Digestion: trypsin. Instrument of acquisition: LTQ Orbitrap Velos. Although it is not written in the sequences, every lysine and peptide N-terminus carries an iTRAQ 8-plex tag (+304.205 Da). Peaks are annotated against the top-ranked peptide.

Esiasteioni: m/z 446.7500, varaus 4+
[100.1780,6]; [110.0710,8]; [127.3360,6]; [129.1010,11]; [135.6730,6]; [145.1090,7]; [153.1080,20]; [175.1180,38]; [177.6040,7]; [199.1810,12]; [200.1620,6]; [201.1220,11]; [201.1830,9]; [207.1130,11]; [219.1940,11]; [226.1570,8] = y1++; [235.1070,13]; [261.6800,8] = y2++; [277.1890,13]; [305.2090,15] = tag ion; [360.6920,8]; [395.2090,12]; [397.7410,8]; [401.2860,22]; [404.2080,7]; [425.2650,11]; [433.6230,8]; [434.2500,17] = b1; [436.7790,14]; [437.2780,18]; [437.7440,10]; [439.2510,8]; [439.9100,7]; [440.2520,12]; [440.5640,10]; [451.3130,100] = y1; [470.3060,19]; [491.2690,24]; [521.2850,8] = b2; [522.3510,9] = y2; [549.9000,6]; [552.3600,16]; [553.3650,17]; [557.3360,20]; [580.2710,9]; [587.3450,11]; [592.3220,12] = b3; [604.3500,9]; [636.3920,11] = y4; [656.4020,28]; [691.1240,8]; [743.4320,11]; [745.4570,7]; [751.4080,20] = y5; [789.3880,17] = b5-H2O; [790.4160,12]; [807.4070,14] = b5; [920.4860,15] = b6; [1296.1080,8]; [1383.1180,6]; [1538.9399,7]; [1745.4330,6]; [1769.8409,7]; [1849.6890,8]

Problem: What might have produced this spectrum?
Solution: ESAQSIIDGGAK
Reliability: probable, 90%
Other candidates: none found

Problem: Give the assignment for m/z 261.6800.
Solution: m/z 261.6800 corresponds to y2++, i.e. the last 2 residues (AK), charge 2+.

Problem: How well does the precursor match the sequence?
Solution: The theoretical value, m/z 446.7557, yields a relative error of -12.8 ppm.

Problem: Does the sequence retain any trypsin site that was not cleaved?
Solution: Zero missed sites.

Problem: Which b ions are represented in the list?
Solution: b1, b2, b3, b5 and b6.